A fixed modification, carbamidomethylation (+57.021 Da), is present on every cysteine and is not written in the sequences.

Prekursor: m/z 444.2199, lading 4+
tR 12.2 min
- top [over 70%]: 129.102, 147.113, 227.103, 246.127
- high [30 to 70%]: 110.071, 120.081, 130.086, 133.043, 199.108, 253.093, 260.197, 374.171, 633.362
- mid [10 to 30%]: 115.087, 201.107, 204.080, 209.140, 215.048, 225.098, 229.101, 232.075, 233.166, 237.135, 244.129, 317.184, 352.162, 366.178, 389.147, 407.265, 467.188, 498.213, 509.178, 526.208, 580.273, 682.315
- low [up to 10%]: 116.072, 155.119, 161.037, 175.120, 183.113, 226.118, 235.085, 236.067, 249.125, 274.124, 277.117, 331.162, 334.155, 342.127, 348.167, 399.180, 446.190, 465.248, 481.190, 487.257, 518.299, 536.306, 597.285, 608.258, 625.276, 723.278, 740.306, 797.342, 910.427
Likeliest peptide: ACLDHVDKSDPEFLK, probability 90%
Modified residues: only the fixed ones
Formula: C77H120N20O26S
Error: +5.7 ppm
Matched intensity: 53%
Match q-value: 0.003
Observed mass: 1772.850 Da
Cleavage: one end was not made by the enzyme
Peak labels:
| m/z | ion |
|---|---|
| 110.071 | imm(H) |
| 120.081 | imm(F) |
| 129.102 | y(1)-H2O |
| 130.086 | y(1)-NH3 |
| 133.043 | imm(C(cam)) |
| 147.113 | y(1) |
| 204.080 | a(2) |
| 232.075 | b(2) |
| 260.197 | y(2) |
| 317.184 | y(5)^2 |
| 331.162 | internal-DKS |
| 342.127 | internal-DPE |
| 352.162 | internal-DHV |
| 366.178 | internal-LDH |
| 374.171 | internal-PEF |
| 389.147 | internal-CLD |
| 407.265 | y(3) |
| 446.190 | internal-DKSD |
| 465.248 | internal-LDHV |
| 467.188 | internal-DHVD |
| 487.257 | internal-PEFL |
| 518.299 | y(4)-H2O |
| 526.208 | internal-CLDH |
| 536.306 | y(4) |
| 633.362 | y(5) |

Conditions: Species listed for the study: Rattus norvegicus and Clonorchis sinensis. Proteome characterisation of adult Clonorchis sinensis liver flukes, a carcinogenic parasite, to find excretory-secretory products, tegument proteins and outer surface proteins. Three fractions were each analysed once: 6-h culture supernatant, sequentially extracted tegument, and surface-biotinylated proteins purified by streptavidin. Proteins in urea lysis buffer were acetone precipitated, reduced, alkylated and trypsin digested, then desalted on Strata X SPE. NanoLC (EASY-nLC 1000, C18) coupled to an LTQ Orbitrap Elite, data-dependent top-20 HCD. The sample: time: adult stage. The proteins underwent trypsin digestion. MS/MS acquired on LTQ Orbitrap Elite.